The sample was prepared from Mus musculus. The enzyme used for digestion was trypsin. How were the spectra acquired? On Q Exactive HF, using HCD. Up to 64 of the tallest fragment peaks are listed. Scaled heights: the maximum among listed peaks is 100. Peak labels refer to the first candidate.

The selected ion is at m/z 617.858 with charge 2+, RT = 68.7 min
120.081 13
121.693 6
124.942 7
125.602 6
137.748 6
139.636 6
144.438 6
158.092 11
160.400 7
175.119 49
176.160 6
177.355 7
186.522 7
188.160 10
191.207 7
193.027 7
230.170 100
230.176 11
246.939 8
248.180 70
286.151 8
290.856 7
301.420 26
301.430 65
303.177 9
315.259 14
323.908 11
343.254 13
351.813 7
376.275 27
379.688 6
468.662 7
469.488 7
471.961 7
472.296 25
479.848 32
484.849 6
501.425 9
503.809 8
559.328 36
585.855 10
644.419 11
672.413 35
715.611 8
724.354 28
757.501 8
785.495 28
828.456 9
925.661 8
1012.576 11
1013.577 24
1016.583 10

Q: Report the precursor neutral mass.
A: Subtract 1.00728 from the m/z and multiply the result by 2: 1233.701 Da.

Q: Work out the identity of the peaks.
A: y1 +R (175.119) | y2 +Q (303.177) | b1 +(+229.16)-L (343.254) | b2 +E (472.296) | b3 +S (559.328) | b4 +L (672.413) | b5 +L (785.495) | y1-NH3 (158.092) | y2-NH3 (286.151) | y7-CH4SO (828.456) | a1 (315.259) | a4 (644.419) | a5 (757.501) | parent-CH4SO 2+ (585.855) | cleaved tag (230.170)

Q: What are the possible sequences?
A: {"(+229.16)-LESLLM(+15.99)QR": "99%"}